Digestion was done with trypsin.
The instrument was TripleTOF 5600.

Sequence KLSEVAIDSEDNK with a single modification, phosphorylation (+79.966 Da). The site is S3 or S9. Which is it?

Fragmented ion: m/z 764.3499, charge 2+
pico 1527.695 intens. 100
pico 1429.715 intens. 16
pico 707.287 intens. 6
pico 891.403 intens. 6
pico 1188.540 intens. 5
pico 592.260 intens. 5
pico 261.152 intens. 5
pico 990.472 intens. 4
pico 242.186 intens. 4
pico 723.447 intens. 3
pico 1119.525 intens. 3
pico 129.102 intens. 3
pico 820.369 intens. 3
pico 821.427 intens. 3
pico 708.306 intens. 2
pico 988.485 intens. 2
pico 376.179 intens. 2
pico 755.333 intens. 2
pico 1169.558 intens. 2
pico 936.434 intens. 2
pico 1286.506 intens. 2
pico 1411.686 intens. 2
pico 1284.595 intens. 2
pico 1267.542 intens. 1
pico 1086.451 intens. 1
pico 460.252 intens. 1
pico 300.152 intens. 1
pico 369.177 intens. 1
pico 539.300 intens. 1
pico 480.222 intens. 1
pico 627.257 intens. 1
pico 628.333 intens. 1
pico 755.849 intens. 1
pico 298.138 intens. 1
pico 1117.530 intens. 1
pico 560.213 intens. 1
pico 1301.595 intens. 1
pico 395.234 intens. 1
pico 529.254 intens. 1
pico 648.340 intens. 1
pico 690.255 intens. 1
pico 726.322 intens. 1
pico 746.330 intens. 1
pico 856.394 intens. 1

The evidence from y5 at 592.260, y6 at 707.287 and y8 at 891.403 fits S3 and not S9. It sits on S3: KLS(+79.97)EVAIDSEDNK.

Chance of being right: 0.99
Fragment matches: 129.102 y1-H2O | 242.186 b2 | 261.152 y2 | 300.152 int(EVA) | 376.179 y3 | 592.260 y5 | 690.255 y6-NH3 | 707.287 y6 | 723.447 b7-H3PO4 | 755.333 p-H2O(2+) | 755.849 p-NH3(2+) | 820.369 y7 | 821.427 b7 | 891.403 y8 | 936.434 b8 | 990.472 y9 | 1119.525 y10 | 1169.558 b11-H3PO4 | 1188.540 y11-H3PO4 | 1267.542 b11 | 1286.506 y11 | 1527.695 p